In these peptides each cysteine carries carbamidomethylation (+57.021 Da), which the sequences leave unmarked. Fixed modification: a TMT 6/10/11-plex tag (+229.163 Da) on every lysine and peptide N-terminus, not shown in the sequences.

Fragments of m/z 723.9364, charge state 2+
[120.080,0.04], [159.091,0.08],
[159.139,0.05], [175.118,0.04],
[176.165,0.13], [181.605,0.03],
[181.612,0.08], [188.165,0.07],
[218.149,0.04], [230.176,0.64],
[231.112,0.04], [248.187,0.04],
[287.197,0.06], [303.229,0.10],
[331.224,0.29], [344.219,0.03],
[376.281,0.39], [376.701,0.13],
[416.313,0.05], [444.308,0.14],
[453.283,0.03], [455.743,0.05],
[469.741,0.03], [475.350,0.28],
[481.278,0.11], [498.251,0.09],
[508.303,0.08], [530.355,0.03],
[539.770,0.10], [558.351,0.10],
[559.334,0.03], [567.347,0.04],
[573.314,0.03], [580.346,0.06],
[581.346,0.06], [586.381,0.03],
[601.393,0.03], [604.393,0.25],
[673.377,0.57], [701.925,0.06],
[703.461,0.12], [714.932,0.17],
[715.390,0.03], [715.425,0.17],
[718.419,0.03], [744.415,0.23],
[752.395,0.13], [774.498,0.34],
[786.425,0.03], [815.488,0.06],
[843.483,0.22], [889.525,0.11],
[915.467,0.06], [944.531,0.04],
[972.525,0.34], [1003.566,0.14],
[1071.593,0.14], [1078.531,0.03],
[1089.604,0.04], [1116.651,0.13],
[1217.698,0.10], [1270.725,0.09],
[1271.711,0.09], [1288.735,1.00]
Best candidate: TLNDAVEVK [almost certain, 99%]
Mods: only the fixed ones; Molecular formula: C58[13C]8H113N13[15N]2O20; Error: +6.0 ppm; Matched intensity: 53%; Protein: Large ribosomal subunit protein uL6 (rplF, P0AG57); Protein positions: 36-44; Organism: Escherichia coli
Peaks accounted for:
a1: 303.229
b1: 331.224
y1: 376.281
a2: 416.313
b2: 444.308
y2: 475.350
a3: 530.355
b3: 558.351
y3-H2O: 586.381
y3: 604.393
b4: 673.377
y4: 703.461
p-H2O 2+: 714.932
p-NH3 2+: 715.425
b5: 744.415
y5: 774.498
a6: 815.488
b6: 843.483
y6: 889.525
a7: 944.531
b7: 972.525
y7: 1003.566
b8: 1071.593
y8: 1116.651

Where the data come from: The biological source of the sample is Escherichia coli. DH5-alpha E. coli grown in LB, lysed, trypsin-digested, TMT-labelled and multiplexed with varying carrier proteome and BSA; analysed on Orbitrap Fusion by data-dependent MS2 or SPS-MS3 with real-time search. Digestion enzyme: trypsin. How were the spectra acquired? On Orbitrap Fusion, using HCD.